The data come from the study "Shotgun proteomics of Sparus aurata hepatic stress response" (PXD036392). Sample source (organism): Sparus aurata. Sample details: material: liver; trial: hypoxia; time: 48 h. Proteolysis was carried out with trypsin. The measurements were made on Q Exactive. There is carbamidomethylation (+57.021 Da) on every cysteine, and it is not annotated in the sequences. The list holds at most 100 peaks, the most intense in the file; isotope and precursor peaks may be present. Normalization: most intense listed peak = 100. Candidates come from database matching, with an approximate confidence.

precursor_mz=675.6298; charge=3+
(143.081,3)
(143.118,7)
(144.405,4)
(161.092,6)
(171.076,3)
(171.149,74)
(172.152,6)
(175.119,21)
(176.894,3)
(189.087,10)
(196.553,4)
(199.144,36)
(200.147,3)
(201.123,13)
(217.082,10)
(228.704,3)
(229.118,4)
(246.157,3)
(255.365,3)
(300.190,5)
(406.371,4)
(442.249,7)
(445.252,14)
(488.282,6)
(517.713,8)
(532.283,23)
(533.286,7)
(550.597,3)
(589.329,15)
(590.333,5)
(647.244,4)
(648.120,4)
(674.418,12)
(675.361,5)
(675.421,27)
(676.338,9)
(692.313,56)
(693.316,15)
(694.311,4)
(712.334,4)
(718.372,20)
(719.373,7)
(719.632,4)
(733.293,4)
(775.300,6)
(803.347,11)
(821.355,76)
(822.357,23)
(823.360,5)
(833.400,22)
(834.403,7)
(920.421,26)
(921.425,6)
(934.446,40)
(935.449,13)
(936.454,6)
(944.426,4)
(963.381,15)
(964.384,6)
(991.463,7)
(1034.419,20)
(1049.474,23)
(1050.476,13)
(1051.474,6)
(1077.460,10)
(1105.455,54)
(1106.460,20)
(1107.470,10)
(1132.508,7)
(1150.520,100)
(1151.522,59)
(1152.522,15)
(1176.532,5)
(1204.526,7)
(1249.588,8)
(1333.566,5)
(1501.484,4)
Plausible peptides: {"TSNDRMEEAAVECSGNVR": "confident"}
Modified residues: only the fixed ones
Chemical formula: C77H129N27O33S2
Monoisotopic mass: 2023.8688 Da
Precursor mass error: -0.6 ppm
Backbone bonds with an ion: 9 of 17
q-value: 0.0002
Protein's organism: Sparus aurata
Measured neutral mass: 2023.868 Da
Peak labels:
143.081,AA internal
161.092,a2
171.076,b2-H2O
175.119,y1
189.087,b2
201.123,VE-CO internal
229.118,VE internal
445.252,y4
517.713,b9^2
532.283,y5
533.286,y5 M+1
692.313,y6
693.316,y6 M+1
803.347,y7-H2O
821.355,y7
822.357,y7 M+1
823.360,y7 M+2
920.421,y8
921.425,y8 M+1
963.381,b8
964.384,b8 M+1
991.463,y9
1034.419,b9
1077.460,a10
1105.455,b10
1106.460,b10 M+1
1107.470,b10 M+2
1176.532,a11
1204.526,b11
1333.566,b12